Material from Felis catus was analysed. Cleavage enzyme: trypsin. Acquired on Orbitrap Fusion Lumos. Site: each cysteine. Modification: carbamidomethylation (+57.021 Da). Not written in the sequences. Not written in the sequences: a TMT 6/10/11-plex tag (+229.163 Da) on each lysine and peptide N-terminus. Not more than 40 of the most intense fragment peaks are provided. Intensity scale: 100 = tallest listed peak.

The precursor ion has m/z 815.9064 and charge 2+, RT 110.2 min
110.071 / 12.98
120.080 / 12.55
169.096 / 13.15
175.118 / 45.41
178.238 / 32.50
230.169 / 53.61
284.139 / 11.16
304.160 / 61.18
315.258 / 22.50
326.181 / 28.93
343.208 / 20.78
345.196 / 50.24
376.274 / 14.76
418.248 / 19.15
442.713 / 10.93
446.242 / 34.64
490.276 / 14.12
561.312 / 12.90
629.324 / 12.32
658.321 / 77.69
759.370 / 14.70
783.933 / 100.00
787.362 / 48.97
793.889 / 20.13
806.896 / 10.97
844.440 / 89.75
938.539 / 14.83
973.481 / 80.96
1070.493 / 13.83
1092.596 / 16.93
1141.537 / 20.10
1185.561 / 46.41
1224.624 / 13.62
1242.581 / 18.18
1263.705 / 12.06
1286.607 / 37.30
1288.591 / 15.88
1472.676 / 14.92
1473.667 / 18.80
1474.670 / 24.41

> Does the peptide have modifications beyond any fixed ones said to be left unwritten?
Nope.

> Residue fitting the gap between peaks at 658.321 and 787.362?
Measured gap 129.041 versus residue mass 129.043: a match to glutamate (E).

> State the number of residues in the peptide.
The peptide has 12 residues.

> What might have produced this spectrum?
DTPDEPWAFPAR - 99%

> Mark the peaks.
- 175.12: y1+
- 343.21: y3+
- 490.28: y4+
- 561.31: y5+
- 844.44: y7+
- 973.48: y8+
- 1185.56: y10+
- 1286.61: y11+
- 345.20: b1+
- 446.24: b2+
- 658.32: b4+
- 787.36: b5+
- 1070.49: b7+
- 1141.54: b8+
- 1288.59: b9+
- 326.18: y3-NH3+
- 418.25: a2+
- 759.37: a5+
- 806.90: prec-H2O++
- 169.10: internal-PA
- 284.14: internal-PW
- 120.08: immonium F
- 230.17: intact tag

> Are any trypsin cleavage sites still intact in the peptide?
It has none.

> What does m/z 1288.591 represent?
mz=1288.591; ion=b9+; description=the first 9 residues (DTPDEPWAF), charge 1+

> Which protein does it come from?
Staphylococcal nuclease domain-containing protein (SND1, A0ABI7WSD9), residues 72 to 83.

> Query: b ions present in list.
b1, b2, b4, b5, b7, b8 and b9.